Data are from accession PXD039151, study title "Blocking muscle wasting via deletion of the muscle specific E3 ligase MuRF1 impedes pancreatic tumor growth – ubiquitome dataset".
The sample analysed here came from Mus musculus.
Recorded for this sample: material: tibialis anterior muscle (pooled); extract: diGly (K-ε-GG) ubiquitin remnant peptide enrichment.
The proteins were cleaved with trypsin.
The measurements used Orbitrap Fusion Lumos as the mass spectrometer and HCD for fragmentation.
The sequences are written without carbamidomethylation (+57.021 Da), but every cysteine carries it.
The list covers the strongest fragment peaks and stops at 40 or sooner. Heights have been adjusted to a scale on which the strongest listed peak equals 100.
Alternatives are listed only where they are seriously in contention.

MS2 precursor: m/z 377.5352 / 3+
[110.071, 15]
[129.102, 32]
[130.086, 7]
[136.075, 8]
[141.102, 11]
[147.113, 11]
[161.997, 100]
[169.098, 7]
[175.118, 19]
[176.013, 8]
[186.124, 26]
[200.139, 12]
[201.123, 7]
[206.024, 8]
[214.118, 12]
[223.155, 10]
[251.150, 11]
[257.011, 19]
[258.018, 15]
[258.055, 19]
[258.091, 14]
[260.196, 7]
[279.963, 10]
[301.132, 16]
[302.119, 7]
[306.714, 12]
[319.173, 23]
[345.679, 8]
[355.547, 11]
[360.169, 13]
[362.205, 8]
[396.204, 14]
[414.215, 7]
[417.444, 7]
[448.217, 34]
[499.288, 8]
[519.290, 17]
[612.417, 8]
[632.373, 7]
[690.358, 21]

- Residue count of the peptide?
  9 residues.

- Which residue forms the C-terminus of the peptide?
  Arginine [R].

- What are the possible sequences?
  NVNIK(gg)EGSR
Posterior probability: 99%
Other candidates: none found

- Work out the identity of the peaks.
  y1 at 175.118, a2 at 186.124, b2 at 214.118, y3 at 319.173, y5^2 at 345.679, y4 at 448.217, y5 at 690.358

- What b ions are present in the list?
  b2.

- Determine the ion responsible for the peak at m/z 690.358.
  m/z 690.358 corresponds to y5, i.e. the last 5 residues (KEGSR), charge 1+.

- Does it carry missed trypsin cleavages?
  None.